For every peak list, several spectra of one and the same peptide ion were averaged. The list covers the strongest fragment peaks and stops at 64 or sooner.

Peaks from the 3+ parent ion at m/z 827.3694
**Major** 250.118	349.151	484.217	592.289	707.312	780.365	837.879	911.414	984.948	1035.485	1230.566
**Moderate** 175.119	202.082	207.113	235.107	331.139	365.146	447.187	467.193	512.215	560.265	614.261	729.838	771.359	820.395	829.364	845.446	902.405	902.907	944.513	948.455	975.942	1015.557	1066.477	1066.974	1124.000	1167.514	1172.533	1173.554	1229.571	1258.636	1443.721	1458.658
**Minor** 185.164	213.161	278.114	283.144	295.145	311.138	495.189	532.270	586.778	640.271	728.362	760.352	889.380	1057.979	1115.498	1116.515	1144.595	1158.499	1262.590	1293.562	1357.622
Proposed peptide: FSNYFFDTTQGHSQIN[+0.9840]GC[+57.0215]TVR
How sure: 0.99
Molecular formula: C108H154N30O36S | Explained intensity: 79% | Protein's organism: Escherichia coli | Order not shown by the fragments: F1-S2, G17-V20
Identified fragments:
  175.12 y1
  202.08 internal SN
  207.11 a2
  235.11 b2
  250.12 internal NY-CO
  278.11 internal NY
  283.14 internal YF-CO
  295.15 internal FF
  311.14 internal YF
  331.14 b3-H2O
  349.15 b3
  365.15 internal SNY
  484.22 a4
  495.19 b4-NH3
  512.22 b4
  586.78 y10^2+
  592.29 y5
  707.31 y6
  729.84 y13^2+
  771.36 y14-H2O^2+
  780.37 y14^2+
  820.40 y7
  829.36 y15-NH3^2+
  837.88 y15^2+
  902.41 y16-H2O^2+
  902.91 y16-NH3^2+
  911.41 y16^2+
  948.46 y8
  975.94 y17-H2O^2+
  984.95 y17^2+
  1035.49 y9
  1066.48 y18^2+
  1066.97 y18^2+ M+1
  1158.50 y20-NH3^2+
  1172.53 y10
  1173.55 y10 M+1
  1229.57 y11
  1230.57 y11 M+1
  1357.62 y12
  1458.66 y13

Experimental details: Taxon: Escherichia coli. Fragmentation type: HCD.